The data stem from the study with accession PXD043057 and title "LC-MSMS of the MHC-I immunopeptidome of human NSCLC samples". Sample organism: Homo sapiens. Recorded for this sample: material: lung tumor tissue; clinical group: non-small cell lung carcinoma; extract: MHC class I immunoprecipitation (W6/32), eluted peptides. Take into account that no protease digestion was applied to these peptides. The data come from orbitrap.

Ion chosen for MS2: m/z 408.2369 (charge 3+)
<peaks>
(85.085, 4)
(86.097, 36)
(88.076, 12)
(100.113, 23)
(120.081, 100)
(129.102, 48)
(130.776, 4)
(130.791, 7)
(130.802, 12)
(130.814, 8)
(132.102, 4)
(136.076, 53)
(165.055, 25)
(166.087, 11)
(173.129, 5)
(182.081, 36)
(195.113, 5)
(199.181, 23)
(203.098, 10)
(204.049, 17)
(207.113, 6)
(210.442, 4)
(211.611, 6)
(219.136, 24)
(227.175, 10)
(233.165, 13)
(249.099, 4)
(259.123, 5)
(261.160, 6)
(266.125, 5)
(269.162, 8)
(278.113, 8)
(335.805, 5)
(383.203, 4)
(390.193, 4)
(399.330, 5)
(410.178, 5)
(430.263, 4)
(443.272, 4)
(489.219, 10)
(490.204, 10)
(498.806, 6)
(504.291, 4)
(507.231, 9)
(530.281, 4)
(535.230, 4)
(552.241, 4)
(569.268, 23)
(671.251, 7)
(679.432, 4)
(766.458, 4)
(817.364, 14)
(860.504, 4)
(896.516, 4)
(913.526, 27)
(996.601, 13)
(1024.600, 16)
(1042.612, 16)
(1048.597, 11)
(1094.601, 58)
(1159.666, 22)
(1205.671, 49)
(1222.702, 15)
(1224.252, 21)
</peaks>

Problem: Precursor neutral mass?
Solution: A neutral mass of 1221.689 Da follows from (m/z − 1.00728) × 3.

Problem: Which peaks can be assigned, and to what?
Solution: 120.081 (imm. F), 136.076 (imm. Y), 182.081 (y1), 504.291 (y7++), 860.504 (y6), 1024.600 (b8-NH3), 1094.601 (y8), 1222.702 (p)

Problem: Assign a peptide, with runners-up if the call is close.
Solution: KSFKKKFFY
Conf.: 98%

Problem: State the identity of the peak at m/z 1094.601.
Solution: m/z 1094.601, ion y8, the last 8 residues (SFKKKFFY), charge 1+.